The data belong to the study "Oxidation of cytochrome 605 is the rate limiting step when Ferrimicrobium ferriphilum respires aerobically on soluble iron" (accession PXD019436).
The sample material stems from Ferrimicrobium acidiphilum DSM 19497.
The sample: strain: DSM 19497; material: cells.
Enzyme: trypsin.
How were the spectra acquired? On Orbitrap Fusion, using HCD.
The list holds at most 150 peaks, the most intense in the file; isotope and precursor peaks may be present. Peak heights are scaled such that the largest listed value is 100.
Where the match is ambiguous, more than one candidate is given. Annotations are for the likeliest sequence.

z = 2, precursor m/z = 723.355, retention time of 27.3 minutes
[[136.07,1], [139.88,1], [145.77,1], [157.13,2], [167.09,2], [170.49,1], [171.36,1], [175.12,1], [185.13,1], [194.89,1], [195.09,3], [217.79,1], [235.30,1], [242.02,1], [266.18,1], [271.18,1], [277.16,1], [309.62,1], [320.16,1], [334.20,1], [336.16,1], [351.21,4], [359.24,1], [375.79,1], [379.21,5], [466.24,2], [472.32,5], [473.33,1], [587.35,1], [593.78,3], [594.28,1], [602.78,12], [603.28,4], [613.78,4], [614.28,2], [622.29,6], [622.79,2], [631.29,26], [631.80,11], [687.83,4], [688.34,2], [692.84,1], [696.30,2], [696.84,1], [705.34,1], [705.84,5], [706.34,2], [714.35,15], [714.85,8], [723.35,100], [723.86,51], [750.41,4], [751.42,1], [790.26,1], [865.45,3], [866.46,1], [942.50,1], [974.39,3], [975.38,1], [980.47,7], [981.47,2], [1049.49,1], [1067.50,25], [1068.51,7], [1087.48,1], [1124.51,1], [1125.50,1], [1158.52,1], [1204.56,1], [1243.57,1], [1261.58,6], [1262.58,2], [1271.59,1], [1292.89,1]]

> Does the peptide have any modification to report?
Nope.

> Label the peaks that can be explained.
175.12: y1 +R; 359.24: y3 +AL; 472.32: y4 +L; 587.35: y5 +D; 750.41: y6 +Y; 865.45: y7 +D; 980.47: y8 +D; 1067.50: y9 +S; 1204.56: y10 +H; 602.78: y10²⁺; 1261.58: y11 +G; 631.29: y11²⁺; 687.83: y12²⁺ +I; 185.13: b2 +AI; 379.21: b4 +GH; 466.24: b5 +S; 696.30: b7 +DD; 974.39: b9 +YD; 1087.48: b10 +L; 1158.52: b11 +A; 1271.59: b12 +L; 271.18: y2-NH3; 1049.49: y9-H2O; 593.78: y10-H2O²⁺; 1243.57: y11-H2O; 622.29: y11-H2O²⁺; 157.13: a2; 351.21: a4; 714.35: p-H2O²⁺; 723.35: p²⁺; 167.09: internal GH-CO; 195.09: internal GH; 136.07: Y immonium; 473.33: y4+i; 594.28: y10-H2O²⁺+i; 603.28: y10²⁺+i; 622.79: y11-H2O²⁺+i; 631.80: y11²⁺+i; 688.34: y12²⁺+i; 714.85: p-H2O²⁺+i; 723.86: p²⁺+i; 751.42: y6+i; 981.47: y8+i; 1068.51: y9+i; 1262.58: y11+i

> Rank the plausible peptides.
AIGHSDDYDLALR
P(correct): 0.99

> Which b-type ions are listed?
b2, b4, b5, b7, b9, b10, b11 and b12.

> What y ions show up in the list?
y1, y3, y4, y5, y6, y7, y8, y9, y10, y11 and y12.